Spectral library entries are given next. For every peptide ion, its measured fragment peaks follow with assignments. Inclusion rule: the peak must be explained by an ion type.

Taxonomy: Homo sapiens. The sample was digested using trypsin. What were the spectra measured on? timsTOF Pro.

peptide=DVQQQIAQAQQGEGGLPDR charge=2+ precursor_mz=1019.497
387.201	999	y3+
599.276	246	b5+
695.340	303	b6-NH3+
712.362	991	b6+
783.395	781	b7+
800.389	526	y8+
911.458	302	b8+
912.470	347	y17++
928.440	253	y9+
1056.500	243	y10+
1127.545	479	y11+
1326.643	554	y13+
1439.728	287	y14+
1695.854	403	y16+
P(correct): 99%